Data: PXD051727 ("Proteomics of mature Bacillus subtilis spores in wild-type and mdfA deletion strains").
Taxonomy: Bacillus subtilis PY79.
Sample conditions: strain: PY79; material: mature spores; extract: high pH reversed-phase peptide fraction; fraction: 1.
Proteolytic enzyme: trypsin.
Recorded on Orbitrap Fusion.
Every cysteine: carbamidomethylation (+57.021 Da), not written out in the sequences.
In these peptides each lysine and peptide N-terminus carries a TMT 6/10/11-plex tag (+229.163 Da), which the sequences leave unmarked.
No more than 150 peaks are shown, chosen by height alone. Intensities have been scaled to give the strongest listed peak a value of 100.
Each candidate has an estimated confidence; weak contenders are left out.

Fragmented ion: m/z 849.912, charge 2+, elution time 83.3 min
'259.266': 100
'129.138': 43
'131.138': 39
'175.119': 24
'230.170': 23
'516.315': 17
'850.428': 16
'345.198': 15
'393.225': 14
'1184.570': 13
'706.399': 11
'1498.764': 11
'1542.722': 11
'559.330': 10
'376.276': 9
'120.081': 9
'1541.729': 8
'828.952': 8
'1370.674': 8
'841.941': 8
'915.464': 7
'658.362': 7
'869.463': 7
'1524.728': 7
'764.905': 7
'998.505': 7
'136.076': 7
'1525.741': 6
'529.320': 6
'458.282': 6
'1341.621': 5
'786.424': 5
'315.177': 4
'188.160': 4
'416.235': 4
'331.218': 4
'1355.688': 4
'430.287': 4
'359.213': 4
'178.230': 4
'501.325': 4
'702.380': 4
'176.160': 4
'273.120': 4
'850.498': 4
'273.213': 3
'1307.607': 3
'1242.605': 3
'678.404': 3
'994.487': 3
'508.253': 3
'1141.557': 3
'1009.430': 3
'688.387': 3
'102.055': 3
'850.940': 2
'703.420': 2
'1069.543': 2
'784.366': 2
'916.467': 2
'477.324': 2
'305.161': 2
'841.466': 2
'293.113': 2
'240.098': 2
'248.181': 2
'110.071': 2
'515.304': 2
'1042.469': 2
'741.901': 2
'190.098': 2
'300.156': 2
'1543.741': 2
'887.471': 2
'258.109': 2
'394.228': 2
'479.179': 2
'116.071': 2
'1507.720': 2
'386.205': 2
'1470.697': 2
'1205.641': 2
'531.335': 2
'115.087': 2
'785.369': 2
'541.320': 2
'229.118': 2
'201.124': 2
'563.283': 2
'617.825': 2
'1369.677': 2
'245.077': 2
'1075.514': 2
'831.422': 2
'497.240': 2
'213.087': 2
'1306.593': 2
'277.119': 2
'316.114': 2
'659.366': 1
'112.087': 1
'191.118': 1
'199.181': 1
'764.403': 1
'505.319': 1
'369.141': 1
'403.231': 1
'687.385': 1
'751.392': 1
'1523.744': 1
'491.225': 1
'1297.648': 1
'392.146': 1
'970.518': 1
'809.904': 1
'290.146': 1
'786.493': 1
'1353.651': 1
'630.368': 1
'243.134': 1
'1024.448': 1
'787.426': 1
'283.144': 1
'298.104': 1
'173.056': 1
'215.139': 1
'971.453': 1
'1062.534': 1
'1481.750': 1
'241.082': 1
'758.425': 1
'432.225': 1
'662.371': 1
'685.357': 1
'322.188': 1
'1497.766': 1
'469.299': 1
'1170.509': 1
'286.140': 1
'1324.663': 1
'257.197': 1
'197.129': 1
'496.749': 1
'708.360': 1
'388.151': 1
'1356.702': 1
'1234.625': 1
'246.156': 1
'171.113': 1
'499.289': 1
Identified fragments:
* 175.119 = y1
* 322.188 = y2
* 393.225 = y3
* 508.253 = y4
* 784.366 = y6
* 1170.509 = y9
* 359.213 = b1
* 416.235 = b2
* 529.320 = b3
* 658.362 = b4
* 786.424 = b5
* 915.464 = b6
* 1062.534 = b7
* 1306.593 = b9
* 305.161 = y2-NH3
* 491.225 = y4-NH3
* 1024.448 = y8-NH3
* 331.218 = a1
* 501.325 = a3
* 630.368 = a4
* 758.425 = a5
* 887.471 = a6
* 102.055 = imm(E)
* 112.087 = imm(R-NH3)
* 120.081 = imm(F)
* 230.170 = cleaved tag
* 129.138 = tag reporter
* 131.138 = tag reporter
* 394.228 = y3 M+1
* 659.366 = b4 M+1
* 785.369 = y6 M+1
* 787.426 = b5 M+1
* 916.467 = b6 M+1
Hits: {"EGLEQEFEDAFR": 0.99}
Chemical formula: C72[13C]4H112N17[15N]O26; Share of listed intensity explained: 32%; Bonds covered: 11 of 11; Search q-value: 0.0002; Source protein: Uncharacterized protein YczJ (yczJ, O31484); Position in protein: 12-23; Species: Bacillus subtilis; Neutral mass: 1697.809 Da; Residues the ladder does not order: none
Another precursor seems to contribute: DLTFYEADLLDR, charge 2, m/z 850.44; its peaks: y2 290.146, y3 403.231, b2 458.282, y4 516.315, b3 559.330, y6 702.380, b4 706.399, y7 831.422, b5 869.463, y8 994.487, b6 998.505, b7 1069.543, y9 1141.557, b8 1184.570, y10 1242.605, b9 1297.648, y11 1355.688